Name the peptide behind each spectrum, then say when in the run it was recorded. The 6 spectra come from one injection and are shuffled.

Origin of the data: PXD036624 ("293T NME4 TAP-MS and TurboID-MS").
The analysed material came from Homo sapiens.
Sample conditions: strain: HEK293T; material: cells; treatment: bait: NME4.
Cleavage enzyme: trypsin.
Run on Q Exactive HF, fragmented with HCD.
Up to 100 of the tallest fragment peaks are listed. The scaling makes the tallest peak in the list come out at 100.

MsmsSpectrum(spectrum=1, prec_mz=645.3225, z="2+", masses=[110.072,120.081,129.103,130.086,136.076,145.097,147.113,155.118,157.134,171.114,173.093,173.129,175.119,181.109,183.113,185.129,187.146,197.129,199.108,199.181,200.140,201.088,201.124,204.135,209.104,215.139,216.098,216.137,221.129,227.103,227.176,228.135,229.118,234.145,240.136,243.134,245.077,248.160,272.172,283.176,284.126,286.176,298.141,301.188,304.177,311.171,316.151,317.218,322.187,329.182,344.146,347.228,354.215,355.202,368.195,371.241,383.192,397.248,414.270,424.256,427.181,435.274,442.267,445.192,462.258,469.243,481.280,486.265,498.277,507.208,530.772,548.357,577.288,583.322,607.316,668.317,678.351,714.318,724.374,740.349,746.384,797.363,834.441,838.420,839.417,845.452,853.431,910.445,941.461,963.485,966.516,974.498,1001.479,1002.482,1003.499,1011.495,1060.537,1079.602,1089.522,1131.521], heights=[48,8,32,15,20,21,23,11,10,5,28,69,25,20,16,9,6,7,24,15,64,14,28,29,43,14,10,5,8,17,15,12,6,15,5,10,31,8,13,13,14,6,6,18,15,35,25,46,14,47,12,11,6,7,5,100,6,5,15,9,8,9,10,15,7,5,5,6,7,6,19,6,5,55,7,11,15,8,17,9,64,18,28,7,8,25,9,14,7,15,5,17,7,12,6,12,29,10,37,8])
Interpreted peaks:
175.12,y1
371.24,y3
486.27,y4
583.32,y5
746.38,y6
845.45,y7
974.50,y8
1089.52,y9
201.12,b2
316.15,b3
445.19,b4
354.22,y3-NH3
469.24,y4-NH3
183.11,b2-H2O
298.14,b3-H2O
427.18,b4-H2O
173.13,a2
344.15,int(DEV)
507.21,int(DEVY)
136.08,imm Y
Proposed sequence: SLDEVYPDPVR (secure, 99%)
Looks chimeric with: HALIIYDDLSK, charge 2, m/z 644.35; its peaks: y1 147.11, b2 209.10, y2 234.15, b3 322.19, y3 347.23, b4 435.27, y4 462.26, b5 548.36, y5 577.29, y6 740.35, y7 853.43, y8 966.52, y9 1079.60
Retention time: 27.9 min

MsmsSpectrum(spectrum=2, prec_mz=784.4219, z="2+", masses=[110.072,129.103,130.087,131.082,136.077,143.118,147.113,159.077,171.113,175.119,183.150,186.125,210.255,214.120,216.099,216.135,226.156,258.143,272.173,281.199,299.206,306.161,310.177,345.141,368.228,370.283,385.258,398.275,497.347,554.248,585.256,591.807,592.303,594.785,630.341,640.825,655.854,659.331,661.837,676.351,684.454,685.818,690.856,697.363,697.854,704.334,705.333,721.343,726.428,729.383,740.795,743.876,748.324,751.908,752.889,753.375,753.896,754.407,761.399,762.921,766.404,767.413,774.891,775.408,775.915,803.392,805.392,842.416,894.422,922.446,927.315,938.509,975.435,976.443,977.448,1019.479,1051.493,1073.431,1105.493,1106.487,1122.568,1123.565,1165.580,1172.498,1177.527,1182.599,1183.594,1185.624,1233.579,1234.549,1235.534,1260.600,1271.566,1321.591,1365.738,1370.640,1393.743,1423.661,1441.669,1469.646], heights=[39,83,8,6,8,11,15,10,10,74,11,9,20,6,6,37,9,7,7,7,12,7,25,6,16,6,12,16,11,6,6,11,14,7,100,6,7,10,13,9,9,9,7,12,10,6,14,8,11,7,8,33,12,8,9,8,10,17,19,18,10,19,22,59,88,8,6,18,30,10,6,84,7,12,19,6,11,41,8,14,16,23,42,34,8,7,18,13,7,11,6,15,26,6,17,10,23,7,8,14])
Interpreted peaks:
175.12,y1
385.26,y3
630.34,y5
842.42,y7
1182.60,y10
591.81,y10++
655.85,y11++
171.11,b2
258.14,b3
726.43,b7
938.51,b9
1183.59,b11
592.30,b11++
640.83,b12++
1393.74,b13
697.36,b13++
690.86,y12-NH3++
368.23,b4-H2O
1165.58,b11-H2O
143.12,a2
1365.74,a13
775.41,p-H2O++
775.92,p-NH3++
Proposed sequence: AVSKPSRPDMNPIR (secure, 99%)
Retention time: 11.8 min

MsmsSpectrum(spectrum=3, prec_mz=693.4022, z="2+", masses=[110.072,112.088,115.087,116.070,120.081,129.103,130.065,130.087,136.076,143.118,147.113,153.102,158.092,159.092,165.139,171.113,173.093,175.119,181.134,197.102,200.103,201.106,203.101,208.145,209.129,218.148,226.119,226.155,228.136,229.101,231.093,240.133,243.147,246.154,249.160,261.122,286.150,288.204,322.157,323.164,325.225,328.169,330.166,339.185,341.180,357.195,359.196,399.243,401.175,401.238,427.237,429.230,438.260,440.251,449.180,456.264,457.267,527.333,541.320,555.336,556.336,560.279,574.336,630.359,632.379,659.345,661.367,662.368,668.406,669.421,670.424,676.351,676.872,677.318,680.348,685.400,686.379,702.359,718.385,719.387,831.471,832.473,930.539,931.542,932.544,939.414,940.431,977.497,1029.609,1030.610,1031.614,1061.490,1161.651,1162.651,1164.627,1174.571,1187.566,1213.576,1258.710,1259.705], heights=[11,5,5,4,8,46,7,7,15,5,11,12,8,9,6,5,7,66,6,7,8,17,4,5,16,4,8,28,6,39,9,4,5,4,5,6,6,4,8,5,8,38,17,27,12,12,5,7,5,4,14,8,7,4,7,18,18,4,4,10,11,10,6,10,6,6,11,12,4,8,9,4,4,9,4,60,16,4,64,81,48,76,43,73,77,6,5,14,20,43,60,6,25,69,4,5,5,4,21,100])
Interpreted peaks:
175.12,y1
574.34,y5
661.37,y6
718.39,y7
831.47,y8
930.54,y9
1029.61,y10
226.16,b2
357.20,b3
456.26,b4
555.34,b5
158.09,y1-NH3
286.15,y2-NH3
208.15,b2-H2O
209.13,b2-NH3
339.19,b3-H2O
328.17,int(PMV)
359.20,int(SSAL)
427.24,int(PMVV)
112.09,imm R-NH3
Proposed sequence: KPMVVLGSSALQR (secure, 99%)
Retention time: 19.5 min

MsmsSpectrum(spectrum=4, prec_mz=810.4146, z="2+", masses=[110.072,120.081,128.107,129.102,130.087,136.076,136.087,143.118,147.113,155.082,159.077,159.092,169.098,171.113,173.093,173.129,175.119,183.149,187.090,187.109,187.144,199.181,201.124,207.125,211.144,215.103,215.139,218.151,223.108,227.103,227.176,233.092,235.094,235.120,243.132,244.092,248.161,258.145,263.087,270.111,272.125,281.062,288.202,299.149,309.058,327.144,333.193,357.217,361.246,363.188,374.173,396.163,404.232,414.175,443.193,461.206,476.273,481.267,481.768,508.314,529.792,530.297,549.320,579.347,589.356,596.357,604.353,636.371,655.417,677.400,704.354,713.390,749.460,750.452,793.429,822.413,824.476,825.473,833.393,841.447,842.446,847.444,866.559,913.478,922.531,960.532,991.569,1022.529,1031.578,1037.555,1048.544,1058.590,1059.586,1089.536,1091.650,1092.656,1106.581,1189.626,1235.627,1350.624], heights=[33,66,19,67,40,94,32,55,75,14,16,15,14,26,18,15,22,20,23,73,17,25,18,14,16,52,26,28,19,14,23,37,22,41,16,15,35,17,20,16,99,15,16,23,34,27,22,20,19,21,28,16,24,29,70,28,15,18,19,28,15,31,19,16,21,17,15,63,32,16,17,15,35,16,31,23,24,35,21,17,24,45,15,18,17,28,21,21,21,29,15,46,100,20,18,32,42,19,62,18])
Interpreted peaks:
147.11,y1
248.16,y2
361.25,y3
508.31,y4
579.35,y5
636.37,y6
749.46,y7
991.57,y9
1106.58,y10
1235.63,y11
215.10,b2
272.13,b3
129.10,y1-H2O
130.09,y1-NH3
187.11,a2
120.08,imm F
Proposed sequence: DVGIEDNQLGAFLTK (secure, 99%)
Retention time: 50.5 min

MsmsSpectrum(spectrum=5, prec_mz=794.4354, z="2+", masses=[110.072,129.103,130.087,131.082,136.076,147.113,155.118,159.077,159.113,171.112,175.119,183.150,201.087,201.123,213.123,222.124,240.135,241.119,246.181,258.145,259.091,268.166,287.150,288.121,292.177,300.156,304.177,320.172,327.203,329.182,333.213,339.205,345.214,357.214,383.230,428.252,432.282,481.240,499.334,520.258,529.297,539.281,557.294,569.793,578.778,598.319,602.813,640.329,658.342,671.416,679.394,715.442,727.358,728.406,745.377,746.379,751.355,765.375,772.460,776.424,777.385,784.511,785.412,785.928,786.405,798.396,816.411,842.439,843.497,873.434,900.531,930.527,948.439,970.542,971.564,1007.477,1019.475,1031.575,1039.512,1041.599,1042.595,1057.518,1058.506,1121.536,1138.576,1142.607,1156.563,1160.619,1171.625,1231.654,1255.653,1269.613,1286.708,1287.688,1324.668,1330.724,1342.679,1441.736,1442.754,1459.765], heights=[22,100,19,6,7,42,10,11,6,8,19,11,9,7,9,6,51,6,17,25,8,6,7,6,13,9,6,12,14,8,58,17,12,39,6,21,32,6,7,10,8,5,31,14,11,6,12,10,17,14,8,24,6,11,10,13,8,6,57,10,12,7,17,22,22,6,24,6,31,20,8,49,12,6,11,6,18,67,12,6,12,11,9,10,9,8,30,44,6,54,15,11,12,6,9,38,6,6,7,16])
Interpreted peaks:
147.11,y1
246.18,y2
333.21,y3
432.28,y4
715.44,y7
772.46,y8
843.50,y9
930.53,y10
1031.58,y11
1160.62,y12
1231.65,y13
1330.72,y14
1459.77,y15
258.15,b2
357.21,b3
428.25,b4
557.29,b5
658.34,b6
745.38,b7
816.41,b8
873.43,b9
1057.52,b11
1255.65,b13
1342.68,b14
129.10,y1-H2O
130.09,y1-NH3
1142.61,y12-H2O
240.14,b2-H2O
241.12,b2-NH3
339.21,b3-H2O
539.28,b5-H2O
640.33,b6-H2O
727.36,b7-H2O
798.40,b8-H2O
1039.51,b11-H2O
520.26,b11-H2O++
1138.58,b12-H2O
569.79,b12-H2O++
1324.67,b14-H2O
529.30,a5
785.93,p-NH3++
131.08,int(SA-CO)
159.08,int(SA)
171.11,int(VA)
201.09,int(AE)
300.16,int(EVA)
383.23,int(PSVV)
Proposed sequence: KEVAETSAGPSVVSVK (secure, 99%)
Retention time: 14.2 min

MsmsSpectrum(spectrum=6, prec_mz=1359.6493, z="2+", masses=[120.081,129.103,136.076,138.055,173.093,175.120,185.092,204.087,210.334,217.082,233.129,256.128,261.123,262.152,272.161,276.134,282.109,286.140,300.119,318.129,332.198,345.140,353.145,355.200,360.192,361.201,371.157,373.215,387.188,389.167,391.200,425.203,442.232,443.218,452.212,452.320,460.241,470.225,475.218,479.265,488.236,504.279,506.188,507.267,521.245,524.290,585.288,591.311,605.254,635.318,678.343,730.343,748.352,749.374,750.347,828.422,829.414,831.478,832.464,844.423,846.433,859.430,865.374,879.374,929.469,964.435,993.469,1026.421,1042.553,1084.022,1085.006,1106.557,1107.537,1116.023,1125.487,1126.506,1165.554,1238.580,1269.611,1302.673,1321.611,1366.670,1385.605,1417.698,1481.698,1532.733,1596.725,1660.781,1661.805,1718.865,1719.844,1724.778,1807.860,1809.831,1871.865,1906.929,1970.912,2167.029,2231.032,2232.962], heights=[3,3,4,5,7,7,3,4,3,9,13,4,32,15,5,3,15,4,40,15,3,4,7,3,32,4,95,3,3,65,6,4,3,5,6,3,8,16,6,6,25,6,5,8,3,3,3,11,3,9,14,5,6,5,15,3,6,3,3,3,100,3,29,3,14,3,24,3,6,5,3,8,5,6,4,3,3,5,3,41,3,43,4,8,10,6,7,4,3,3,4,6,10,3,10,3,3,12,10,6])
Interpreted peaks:
175.12,y1
262.15,y2
504.28,y4
591.31,y5
678.34,y6
749.37,y7
846.43,y8
993.47,y9
1106.56,y10
1269.61,y11
1366.67,y12
1481.70,y13
1596.73,y14
1724.78,y15
1871.87,y16
1970.91,y17
2231.03,y19
1116.02,y19++
1165.55,y20++
217.08,b2
318.13,b3
389.17,b4
488.24,b5
585.29,b6
748.35,b7
828.42,y8-H2O
929.47,y9-CH4SO
1042.55,y10-CH4SO
1302.67,y12-CH4SO
1417.70,y13-CH4SO
1532.73,y14-CH4SO
1660.78,y15-CH4SO
1807.86,y16-CH4SO
1906.93,y17-CH4SO
2167.03,y19-CH4SO
1084.02,y19-CH4SO++
300.12,b3-H2O
371.16,b4-H2O
470.23,b5-H2O
730.34,b7-H2O
829.41,b8-H2O
460.24,a5
173.09,int(TA)
233.13,int(PY-CO)
256.13,int(PAS)
261.12,int(PY)
272.16,int(TAV)
276.13,int(FQ)
360.19,int(VPY)
506.19,int(FQDD)
521.25,int(PYLM[Oxidation])
635.32,int(PYVFQ)
750.35,int(PYVFQD)
120.08,imm F
136.08,imm Y
Proposed sequence: DTTAVPYVFQDDPYLM[Oxidation]PASSLESR (probable, 90%)
Retention time: 57.0 min